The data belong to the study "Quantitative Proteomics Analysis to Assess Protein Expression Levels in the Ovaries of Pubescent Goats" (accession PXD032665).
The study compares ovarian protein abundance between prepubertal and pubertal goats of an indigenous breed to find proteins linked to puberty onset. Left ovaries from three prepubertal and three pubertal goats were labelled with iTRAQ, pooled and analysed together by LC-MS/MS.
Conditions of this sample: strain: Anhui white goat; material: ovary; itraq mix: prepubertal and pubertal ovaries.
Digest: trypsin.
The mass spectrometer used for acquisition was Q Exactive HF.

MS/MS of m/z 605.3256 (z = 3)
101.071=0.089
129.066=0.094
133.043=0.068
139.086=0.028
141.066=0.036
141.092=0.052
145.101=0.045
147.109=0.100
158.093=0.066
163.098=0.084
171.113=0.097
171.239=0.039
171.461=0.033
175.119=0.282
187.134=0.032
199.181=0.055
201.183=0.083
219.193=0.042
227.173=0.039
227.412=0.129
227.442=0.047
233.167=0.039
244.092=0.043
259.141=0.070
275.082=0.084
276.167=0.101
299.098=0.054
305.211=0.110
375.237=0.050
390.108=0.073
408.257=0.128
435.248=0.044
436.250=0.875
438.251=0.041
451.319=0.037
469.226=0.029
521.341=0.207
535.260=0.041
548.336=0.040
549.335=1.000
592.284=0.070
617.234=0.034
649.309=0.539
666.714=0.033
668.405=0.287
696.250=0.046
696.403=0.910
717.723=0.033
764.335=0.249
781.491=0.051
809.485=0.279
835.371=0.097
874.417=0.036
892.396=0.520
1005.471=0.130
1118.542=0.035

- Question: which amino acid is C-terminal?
  R, arginine.

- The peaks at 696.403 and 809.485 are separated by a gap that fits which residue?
  They sit 113.082 apart, and that matches leucine or isoleucine (L/I) (residue mass 113.084).

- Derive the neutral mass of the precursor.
  M = (m/z − 1.00728) × 3 = 1812.955 Da.

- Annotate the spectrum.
  - y1, 175.12
- y2, 276.17
- y3, 375.24
- y4, 535.26
- y5, 592.28
- y6, 649.31
- y7, 764.34
- y8, 835.37
- y9, 892.40
- y10, 1005.47
- y11, 1118.54
- b1, 436.25
- b2, 549.34
- b3, 696.40
- b4, 809.49
- y1-NH3, 158.09
- y2-NH3, 259.14
- a1, 408.26
- a2, 521.34
- a3, 668.41
- a4, 781.49
- int GA-CO, 101.07
- int GA, 129.07
- int LG, 171.11
- int LL-CO, 199.18
- int LL, 227.17
- int GAD, 244.09
- int GGC(cam), 275.08
- int DGGC(cam), 390.11
- imm C(cam), 133.04
- intact tag, 305.21

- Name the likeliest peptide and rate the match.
  * (itraq8)-MLFLLGADGGC(cam)VTR	confident, 99%

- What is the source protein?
  NADH-ubiquinone oxidoreductase 75 kDa subunit, mitochondrial (NDUFS1, A0A452EPE2), residues 544 to 557 (other genes whose proteins hold it: 3).

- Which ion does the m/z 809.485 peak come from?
  For m/z 809.485, the assignment is b4: the first 4 residues (MLFL), charge 1+.